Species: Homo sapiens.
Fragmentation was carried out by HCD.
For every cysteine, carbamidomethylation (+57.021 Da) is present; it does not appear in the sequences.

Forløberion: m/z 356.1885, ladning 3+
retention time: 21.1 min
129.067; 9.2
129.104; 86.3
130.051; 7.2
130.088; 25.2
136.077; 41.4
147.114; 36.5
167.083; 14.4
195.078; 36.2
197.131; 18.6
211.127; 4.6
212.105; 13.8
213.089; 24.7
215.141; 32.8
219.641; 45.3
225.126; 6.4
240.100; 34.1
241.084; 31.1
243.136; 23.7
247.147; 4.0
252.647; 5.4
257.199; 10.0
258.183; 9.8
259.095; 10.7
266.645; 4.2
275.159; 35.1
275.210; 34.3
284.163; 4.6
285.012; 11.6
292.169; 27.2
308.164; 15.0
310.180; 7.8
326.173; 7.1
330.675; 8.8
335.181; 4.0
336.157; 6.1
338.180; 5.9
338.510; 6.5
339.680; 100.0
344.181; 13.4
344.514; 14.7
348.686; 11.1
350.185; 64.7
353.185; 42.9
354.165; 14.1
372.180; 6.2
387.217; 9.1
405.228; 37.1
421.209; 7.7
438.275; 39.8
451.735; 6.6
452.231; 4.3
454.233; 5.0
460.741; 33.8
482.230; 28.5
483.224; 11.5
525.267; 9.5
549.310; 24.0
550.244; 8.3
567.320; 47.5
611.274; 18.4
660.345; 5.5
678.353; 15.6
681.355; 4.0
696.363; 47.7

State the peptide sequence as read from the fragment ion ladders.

Since the precursor at m/z 356.1885 has charge 3+, its neutral mass is 1065.544 Da.

From the C-terminus, the y series, with water plus one proton (19.018) as its origin:
y1 147.114: +128.096 = K
y2 275.210: +128.096 = K
y3 438.275: +163.065 = Y
y4 567.320: +129.045 = E
y5 696.363: +129.043 = E
Going from the last y ion to the whole peptide (MH+): 370.19 = a gap, not read here

From these steps alone: (370.19 Da)EEYKK.

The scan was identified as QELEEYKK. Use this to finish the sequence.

The gap of 370.19 is QEL, calculated 370.185.
Calculated mass 1065.534 Da; observed 1065.544 Da.

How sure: 99%
Annotation: 339.68: y5-H2O²⁺; 129.10: y1-H2O; 350.19: prec-H2O³⁺; 696.36: y5; 567.32: y4; 219.64: y3²⁺; 353.19: b3-H2O; 136.08: Y immonium; 438.28: y3; 405.23: y6²⁺; 147.11: y1; 275.16: y4-H2O²⁺; 275.21: y2; 240.10: b2-H2O; 460.74: y7-H2O²⁺; 215.14: int. EL-CO; 241.08: b2-NH3; 482.23: b4-H2O; 292.17: int. YK; 130.09: y1-NH3; 549.31: y4-H2O; 243.14: int. EL; 611.27: b5-H2O; 678.35: y5-H2O; 348.69: y5²⁺; 259.10: int. EE; 257.20: y2-H2O; 258.18: y2-NH3; 421.21: int. EYK; 225.13: int. EL-H2O; 372.18: int. ELE; 284.16: y4²⁺; 211.13: y3-NH3²⁺